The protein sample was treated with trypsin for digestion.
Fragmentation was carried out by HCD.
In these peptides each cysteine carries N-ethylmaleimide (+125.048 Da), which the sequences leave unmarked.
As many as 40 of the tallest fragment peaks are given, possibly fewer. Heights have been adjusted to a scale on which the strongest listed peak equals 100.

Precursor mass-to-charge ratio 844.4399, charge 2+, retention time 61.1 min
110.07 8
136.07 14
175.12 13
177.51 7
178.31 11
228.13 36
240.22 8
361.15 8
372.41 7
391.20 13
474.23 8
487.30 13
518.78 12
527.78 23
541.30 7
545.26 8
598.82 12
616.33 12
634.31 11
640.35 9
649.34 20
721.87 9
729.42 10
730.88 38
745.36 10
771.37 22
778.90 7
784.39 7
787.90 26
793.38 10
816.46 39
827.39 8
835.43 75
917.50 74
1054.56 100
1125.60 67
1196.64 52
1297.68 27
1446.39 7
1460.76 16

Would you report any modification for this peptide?
No.

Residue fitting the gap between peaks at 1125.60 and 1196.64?
Peak-to-peak difference 71.04; matches alanine (A), residue mass 71.04.

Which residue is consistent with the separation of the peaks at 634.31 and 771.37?
Gap 137.06: histidine (H), residue mass 137.06.

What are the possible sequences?
* LNYTAAHTSLEQAIR 99%

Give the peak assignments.
imm(H) 110.07
imm(Y) 136.07
y1 175.12
b2 228.13
b3 391.20
b4-H2O 474.23
y4 487.30
y9-H2O²⁺ 518.78
y9²⁺ 527.78
y11²⁺ 598.82
b6 634.31
y12²⁺ 649.34
y13-H2O²⁺ 721.87
y6 729.42
y13²⁺ 730.88
b7 771.37
y14²⁺ 787.90
y7 816.46
prec-H2O²⁺ 835.43
y8 917.50
y9 1054.56
y10 1125.60
y11 1196.64
y12 1297.68
y13 1460.76